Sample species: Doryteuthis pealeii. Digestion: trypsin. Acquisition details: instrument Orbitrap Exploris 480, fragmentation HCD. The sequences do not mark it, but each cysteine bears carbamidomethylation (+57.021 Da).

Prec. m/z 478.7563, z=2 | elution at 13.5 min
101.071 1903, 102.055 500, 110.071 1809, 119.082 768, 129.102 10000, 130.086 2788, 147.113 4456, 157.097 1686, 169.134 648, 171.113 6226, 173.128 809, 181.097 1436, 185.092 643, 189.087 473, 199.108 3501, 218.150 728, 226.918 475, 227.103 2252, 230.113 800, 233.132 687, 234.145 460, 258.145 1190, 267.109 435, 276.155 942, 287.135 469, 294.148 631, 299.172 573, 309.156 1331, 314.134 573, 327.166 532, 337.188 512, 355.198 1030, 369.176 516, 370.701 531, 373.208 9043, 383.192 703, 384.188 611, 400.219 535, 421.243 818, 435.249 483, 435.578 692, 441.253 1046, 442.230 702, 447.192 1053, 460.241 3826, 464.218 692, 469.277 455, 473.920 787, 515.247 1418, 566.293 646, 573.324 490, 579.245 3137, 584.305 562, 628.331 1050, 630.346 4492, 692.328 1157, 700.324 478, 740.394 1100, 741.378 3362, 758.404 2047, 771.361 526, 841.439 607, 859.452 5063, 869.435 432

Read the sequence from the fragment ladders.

Precursor m/z 478.7563 at 2+ works out to 955.498 Da neutral mass.

y ions read from the C-terminal end; the starting point is water plus a proton (19.018):
y1 147.113: +128.095 = K
y2 276.155: +129.042 = E
y3 373.208: +97.053 = P
y4 460.241: +87.033 = S
y5 573.324: +113.083 = L/I
y6 630.346: +57.022 = G
y7 758.404: +128.058 = Q
y8 859.452: +101.048 = T
Gap from the last y ion to MH+: 97.05 = P

With a proton (1.007) as the starting point, the b ladder from the N-terminus reads:
b2 199.108: +198.101 = a gap that could be P + T
b3 327.166: +128.058 = Q
b4 384.188: +57.022 = G
b6 584.305: +200.117 = a gap that could be L/I + S, or T + V
Last b ion to MH+ minus water: 354.19 = an unresolved gap

The matched sequence, PTQGLSPEK, has a theoretical mass of 955.497 Da. The masses do not tell L from I, so that choice is not read from the ladders.

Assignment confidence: 99%
Ion assignments:
| m/z | ion |
|---|---|
| 101.071 | Q immonium |
| 102.055 | E immonium |
| 129.102 | y_1-18 |
| 130.086 | y_1-17 |
| 147.113 | y_1 |
| 157.097 | int SP-28 |
| 171.113 | a_2 |
| 181.097 | b_2-18 |
| 185.092 | int SP |
| 199.108 | b_2 |
| 227.103 | int PE |
| 230.113 | int TQ |
| 258.145 | y_2-18 |
| 276.155 | y_2 |
| 287.135 | int TQG |
| 299.172 | a_3 |
| 309.156 | b_3-18 |
| 314.134 | int SPE |
| 327.166 | b_3 |
| 355.198 | y_3-18 |
| 370.701 | y_7-18^2 |
| 373.208 | y_3 |
| 384.188 | b_4 |
| 400.219 | int TQGL |
| 442.230 | y_4-18 |
| 460.241 | y_4 |
| 566.293 | b_6-18 |
| 573.324 | y_5 |
| 584.305 | b_6 |
| 630.346 | y_6 |
| 740.394 | y_7-18 |
| 741.378 | y_7-17 |
| 758.404 | y_7 |
| 841.439 | y_8-18 |
| 859.452 | y_8 |